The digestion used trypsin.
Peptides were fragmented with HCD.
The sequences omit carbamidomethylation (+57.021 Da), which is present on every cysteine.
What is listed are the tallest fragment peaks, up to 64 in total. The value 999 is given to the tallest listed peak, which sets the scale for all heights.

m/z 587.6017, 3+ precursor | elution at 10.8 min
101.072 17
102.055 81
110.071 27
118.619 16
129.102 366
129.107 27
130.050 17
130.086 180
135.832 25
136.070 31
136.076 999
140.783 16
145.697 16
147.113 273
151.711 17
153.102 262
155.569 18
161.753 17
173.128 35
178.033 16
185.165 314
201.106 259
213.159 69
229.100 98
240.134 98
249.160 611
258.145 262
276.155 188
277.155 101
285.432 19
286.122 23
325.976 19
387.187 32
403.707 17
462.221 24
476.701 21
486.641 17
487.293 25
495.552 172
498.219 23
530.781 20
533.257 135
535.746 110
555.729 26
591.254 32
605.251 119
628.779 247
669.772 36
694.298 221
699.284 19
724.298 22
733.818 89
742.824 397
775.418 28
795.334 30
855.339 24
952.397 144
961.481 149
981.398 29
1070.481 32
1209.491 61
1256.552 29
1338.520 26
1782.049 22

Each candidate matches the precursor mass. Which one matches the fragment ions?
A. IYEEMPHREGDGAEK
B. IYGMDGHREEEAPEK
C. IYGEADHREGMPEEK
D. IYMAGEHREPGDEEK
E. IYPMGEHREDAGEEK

Best fit: E

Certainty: high
Peaks accounted for: 102.055 imm E | 110.071 imm H | 129.102 y1-18 | 130.086 y1-17 | 136.076 imm Y | 147.113 y1 | 201.106 int PM-28 | 229.100 int PM | 249.160 a2 | 258.145 y2-18 | 276.155 y2 | 277.155 b2 | 286.122 int PMG | 387.187 y3-18 | 462.221 y4 | 495.552 y13^3 | 533.257 y5 | 535.746 y9^2 | 628.779 y11^2 | 694.298 y12^2 | 733.818 y13-18^2 | 742.824 y13^2 | 1070.481 y9 | 1256.552 y11